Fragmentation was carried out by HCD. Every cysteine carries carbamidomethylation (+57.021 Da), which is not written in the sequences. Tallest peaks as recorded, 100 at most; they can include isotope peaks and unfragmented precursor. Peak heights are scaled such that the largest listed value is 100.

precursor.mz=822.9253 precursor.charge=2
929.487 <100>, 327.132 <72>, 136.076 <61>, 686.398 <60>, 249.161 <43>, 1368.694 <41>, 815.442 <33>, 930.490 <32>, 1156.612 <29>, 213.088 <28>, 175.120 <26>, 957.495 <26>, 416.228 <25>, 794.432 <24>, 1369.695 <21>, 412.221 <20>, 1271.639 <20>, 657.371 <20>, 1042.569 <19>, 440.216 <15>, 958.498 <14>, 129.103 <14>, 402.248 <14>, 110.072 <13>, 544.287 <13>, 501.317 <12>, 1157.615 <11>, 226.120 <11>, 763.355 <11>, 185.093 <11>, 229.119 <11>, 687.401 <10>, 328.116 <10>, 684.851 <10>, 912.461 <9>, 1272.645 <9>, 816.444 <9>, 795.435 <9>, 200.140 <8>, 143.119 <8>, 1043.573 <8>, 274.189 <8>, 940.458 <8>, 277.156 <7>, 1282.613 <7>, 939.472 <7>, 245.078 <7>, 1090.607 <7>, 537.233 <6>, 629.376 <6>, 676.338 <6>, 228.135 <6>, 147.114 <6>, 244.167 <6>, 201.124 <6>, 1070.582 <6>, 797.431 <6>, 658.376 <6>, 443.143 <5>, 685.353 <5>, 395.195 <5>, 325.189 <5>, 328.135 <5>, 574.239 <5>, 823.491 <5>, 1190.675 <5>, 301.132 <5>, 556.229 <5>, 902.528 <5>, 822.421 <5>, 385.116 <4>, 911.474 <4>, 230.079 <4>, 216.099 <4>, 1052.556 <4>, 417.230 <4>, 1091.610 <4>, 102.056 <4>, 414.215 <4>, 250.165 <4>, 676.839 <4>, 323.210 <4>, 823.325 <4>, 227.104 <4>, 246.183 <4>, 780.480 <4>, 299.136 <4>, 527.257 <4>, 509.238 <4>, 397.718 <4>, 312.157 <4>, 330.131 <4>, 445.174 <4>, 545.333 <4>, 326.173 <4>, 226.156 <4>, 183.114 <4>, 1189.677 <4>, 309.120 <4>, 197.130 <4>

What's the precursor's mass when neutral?
That works out to 1643.836 Da: (m/z − 1.00728) × 2.

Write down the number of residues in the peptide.
It contains 14 residues.

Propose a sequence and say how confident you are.
YLPDNINEGQVQVR (prob. 0.99)

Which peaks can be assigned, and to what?
175.120 = y1 +R, 274.189 = y2 +V, 402.248 = y3 +Q, 501.317 = y4 +V, 629.376 = y5 +Q, 686.398 = y6 +G, 815.442 = y7 +E, 929.487 = y8 +N, 1042.569 = y9 +I, 1156.612 = y10 +N, 1271.639 = y11 +D, 1368.694 = y12 +P, 684.851 = y12++, 277.156 = b2 +YL, 797.431 = y7-H2O, 911.474 = y8-H2O, 912.461 = y8-NH3, 676.338 = y12-NH3++, 249.161 = a2, 185.093 = int(PD-CO), 200.140 = int(NI-CO), 213.088 = int(PD), 228.135 = int(NI), 230.079 = int(DN), 326.173 = int(LPD), 327.132 = int(PDN), 440.216 = int(LPDN), 102.056 = immonium E, 136.076 = immonium Y, 250.165 = a2 M+1, 328.135 = int(PDN) M+1, 676.839 = y12-NH3++ M+1, 685.353 = y12++ M+1, 687.401 = y6 M+1, 816.444 = y7 M+1, 930.490 = y8 M+1, 1043.573 = y9 M+1, 1157.615 = y10 M+1, 1272.645 = y11 M+1, 1369.695 = y12 M+1

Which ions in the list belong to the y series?
y1, y2, y3, y4, y5, y6, y7, y8, y9, y10, y11 and y12.